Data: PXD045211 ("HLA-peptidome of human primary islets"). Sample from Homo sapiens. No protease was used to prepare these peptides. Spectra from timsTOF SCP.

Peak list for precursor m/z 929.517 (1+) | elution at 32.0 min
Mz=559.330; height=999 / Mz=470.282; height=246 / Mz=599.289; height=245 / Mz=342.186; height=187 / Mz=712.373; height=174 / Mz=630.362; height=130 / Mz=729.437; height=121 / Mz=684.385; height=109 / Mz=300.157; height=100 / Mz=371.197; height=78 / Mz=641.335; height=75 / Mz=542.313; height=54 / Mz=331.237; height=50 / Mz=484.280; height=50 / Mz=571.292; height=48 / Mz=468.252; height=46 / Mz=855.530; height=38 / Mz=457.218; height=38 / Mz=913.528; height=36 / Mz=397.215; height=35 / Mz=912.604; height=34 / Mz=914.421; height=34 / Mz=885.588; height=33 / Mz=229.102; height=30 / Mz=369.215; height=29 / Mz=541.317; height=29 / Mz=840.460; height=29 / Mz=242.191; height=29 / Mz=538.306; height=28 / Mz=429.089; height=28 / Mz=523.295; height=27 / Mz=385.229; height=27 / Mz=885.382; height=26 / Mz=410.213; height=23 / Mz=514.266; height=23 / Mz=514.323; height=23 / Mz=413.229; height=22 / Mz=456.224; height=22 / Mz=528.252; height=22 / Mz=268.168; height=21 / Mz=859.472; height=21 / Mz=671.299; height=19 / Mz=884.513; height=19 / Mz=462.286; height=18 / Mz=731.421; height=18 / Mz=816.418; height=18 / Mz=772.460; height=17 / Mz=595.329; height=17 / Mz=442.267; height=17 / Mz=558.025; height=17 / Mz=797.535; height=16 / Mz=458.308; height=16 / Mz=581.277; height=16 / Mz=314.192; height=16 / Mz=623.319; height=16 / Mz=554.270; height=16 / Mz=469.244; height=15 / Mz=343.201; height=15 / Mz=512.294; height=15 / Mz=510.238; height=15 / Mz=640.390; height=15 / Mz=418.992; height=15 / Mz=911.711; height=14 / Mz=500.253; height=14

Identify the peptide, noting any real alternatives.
{"AEVAPMLKA": "99%"}

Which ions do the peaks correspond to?
internal PM: 229.102
internal LK: 242.191
internal VAP: 268.168
b3: 300.157
y3: 331.237
internal PML: 342.186
a4: 343.201
b4: 371.197
internal EVAP: 397.215
internal APML: 413.229
y4: 462.286
b5: 468.252
internal PMLK: 470.282
y5-NH3: 542.313
y5: 559.330
a6: 571.292
b6-H2O: 581.277
b6: 599.289
y6: 630.362
a7: 684.385
b7: 712.373
y7: 729.437
b8: 840.460

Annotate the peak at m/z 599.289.
m/z 599.289 is assigned as b6, that is, the first 6 residues (AEVAPM), charge 1+.